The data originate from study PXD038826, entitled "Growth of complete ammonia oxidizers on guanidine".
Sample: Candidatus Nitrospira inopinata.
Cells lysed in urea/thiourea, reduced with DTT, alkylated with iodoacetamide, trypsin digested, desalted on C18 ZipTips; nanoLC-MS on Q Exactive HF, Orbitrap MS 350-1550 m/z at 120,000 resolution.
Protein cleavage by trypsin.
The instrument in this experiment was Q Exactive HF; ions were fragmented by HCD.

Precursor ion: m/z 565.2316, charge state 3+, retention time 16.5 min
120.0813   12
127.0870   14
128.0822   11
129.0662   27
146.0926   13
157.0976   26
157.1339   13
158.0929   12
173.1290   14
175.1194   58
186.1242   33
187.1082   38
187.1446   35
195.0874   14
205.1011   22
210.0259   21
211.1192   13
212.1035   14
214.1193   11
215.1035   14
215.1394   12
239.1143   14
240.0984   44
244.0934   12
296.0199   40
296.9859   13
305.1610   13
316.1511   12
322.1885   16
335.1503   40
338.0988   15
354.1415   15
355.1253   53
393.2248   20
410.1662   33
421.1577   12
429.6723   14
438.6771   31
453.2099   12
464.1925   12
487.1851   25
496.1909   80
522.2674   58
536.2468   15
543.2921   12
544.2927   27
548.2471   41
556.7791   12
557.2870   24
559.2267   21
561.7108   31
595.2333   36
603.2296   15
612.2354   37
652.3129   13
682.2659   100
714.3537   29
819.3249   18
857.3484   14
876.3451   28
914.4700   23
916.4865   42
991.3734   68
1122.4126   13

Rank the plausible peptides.
QQDVTMN[+0.9840]GHSMEC[+57.0215]R
Probability: 0.99

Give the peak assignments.
158.0929 = y1-17; 175.1194 = y1; 187.1082 = int DV-28; 195.0874 = int GH; 215.1035 = int DV; 239.1143 = b2-18; 240.0984 = b2-17; 244.0934 = int QD; 316.1511 = int DVT; 335.1503 = y2; 354.1415 = b3-18; 355.1253 = b3-17; 410.1662 = y6^2; 429.6723 = y7-18^2; 438.6771 = y7^2; 453.2099 = b4-18; 464.1925 = y3; 487.1851 = y8-18^2; 496.1909 = y8^2; 559.2267 = precursor-18^3; 561.7108 = y9^2; 595.2333 = y4; 603.2296 = y10-18^2; 612.2354 = y10^2; 682.2659 = y5; 819.3249 = y6; 857.3484 = b8-18; 876.3451 = y7; 991.3734 = y8; 1122.4126 = y9

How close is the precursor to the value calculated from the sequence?
The calculated value is m/z 565.2291, and the resulting error is +4.4 ppm.

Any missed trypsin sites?
Zero missed sites.

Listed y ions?
y1, y2, y3, y4, y5, y6, y7, y8, y9 and y10.

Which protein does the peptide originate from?
Biotin carboxylase (accC, A0A0S4KUJ0), residues 325 to 338.